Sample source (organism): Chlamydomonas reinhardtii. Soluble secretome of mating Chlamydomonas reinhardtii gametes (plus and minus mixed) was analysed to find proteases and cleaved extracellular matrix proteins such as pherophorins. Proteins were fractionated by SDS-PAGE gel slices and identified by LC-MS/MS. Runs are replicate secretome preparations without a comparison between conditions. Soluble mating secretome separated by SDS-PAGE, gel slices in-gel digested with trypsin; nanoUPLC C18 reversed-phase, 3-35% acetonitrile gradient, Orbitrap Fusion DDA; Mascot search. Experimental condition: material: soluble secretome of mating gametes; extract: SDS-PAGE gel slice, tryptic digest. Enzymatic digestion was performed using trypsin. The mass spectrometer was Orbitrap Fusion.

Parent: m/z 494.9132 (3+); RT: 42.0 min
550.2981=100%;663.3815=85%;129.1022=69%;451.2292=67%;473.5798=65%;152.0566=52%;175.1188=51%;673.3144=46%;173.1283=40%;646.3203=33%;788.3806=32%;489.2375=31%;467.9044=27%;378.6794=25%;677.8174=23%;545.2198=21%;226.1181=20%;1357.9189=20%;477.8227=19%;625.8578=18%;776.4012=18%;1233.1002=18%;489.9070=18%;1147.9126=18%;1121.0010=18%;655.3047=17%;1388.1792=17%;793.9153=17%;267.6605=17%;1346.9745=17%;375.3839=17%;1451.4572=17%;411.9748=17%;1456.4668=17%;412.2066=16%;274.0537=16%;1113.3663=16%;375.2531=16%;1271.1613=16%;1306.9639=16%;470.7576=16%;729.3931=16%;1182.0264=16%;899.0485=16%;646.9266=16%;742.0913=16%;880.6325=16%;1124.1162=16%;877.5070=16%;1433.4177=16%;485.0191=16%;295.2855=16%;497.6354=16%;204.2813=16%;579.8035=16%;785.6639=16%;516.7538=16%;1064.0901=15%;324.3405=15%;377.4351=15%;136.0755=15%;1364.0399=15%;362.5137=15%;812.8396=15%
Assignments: 550.2981 y4 | 663.3815 y5 | 451.2292 y3 | 473.5798 prec-CH4SO^3+ | 175.1188 y1 | 673.3144 b6 | 489.2375 prec-NH3^3+ | 677.8174 y11^2+ | 545.2198 b5 | 226.1181 y3^2+ | 655.3047 b6-H2O | 516.7538 b9^2+
Sequence: KDEGDKM[Oxidation]IVFER
Confidence: 99%
Molecular formula: C63H103N17O22S
Error: -0.4 ppm
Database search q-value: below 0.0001
Source protein: 1,4-alpha-glucan branching enzyme (CHLRE_10g444700v5, A0A2K3DAR1)
Location: 747-758
Observed mass: 1481.718 Da